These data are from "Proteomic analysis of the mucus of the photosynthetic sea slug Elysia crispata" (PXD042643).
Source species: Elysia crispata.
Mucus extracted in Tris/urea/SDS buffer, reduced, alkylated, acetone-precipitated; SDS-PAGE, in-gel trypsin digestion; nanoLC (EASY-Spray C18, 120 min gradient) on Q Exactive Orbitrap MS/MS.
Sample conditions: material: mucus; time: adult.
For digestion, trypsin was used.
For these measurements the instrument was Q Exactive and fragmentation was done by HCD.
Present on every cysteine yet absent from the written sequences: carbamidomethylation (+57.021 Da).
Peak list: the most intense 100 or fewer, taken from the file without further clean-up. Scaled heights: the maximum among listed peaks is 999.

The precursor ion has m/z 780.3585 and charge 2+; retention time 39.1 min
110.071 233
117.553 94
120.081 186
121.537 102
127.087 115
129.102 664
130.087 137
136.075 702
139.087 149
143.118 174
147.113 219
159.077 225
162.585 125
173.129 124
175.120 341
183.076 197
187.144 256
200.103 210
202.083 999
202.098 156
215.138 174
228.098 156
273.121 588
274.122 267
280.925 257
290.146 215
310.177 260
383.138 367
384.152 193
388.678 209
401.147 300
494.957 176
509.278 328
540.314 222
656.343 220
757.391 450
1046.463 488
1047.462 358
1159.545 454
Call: SNAQLCETFAQYK
Estimated probability: 99%
Modified residues: only the fixed ones | Elemental formula: C67H102N18O23S | Precursor error: -3.9 ppm | Matched intensity: 61% | Backbone bonds with an ion: 9 of 12 | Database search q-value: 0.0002 | Source protein: Annexin (RRG08_040807, A0AAE1A0F4) | Residues: 209-221 | Organism: Elysia crispata | Measured neutral mass: 1558.702 Da
Ions assigned: 120.08 [immonium F]; 129.10 [y1-H2O]; 130.09 [y1-NH3]; 136.08 [immonium Y]; 147.11 [y1]; 200.10 [internal AQ]; 202.08 [b2]; 273.12 [b3]; 274.12 [internal LC]; 310.18 [y2]; 384.15 [b4-NH3]; 509.28 [y4]; 656.34 [y5]; 757.39 [y6]; 1046.46 [y8]; 1047.46 [y8 M+1]; 1159.55 [y9]